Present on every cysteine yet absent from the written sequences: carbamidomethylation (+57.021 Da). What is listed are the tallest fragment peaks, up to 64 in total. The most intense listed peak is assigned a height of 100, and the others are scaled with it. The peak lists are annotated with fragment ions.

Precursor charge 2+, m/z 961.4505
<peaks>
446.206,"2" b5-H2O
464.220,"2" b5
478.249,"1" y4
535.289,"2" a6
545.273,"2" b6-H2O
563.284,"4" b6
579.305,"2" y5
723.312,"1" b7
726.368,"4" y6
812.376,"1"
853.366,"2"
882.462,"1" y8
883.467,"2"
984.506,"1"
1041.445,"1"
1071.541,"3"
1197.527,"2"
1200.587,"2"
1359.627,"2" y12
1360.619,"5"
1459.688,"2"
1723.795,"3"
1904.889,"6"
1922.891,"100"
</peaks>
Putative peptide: AGATYVCESTGVFTTTEK (high)
PTMs: only the fixed ones; Formula: C82H128N20O31S; Calculated monoisotopic mass: 1920.8775 Da; Error: +4.6 ppm; Cleavages seen: 7 of 17; Neutral mass: 1920.886 Da; Order not fixed by the main ion series: A1-Y5, E8-T10, G11-V12, T15-K18

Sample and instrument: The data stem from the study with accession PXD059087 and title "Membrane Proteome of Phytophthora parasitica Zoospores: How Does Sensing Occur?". The sample was prepared from Phytophthora nicotianae. The peptides result from digestion with trypsin. Tandem mass spectra were obtained on timsTOF Pro.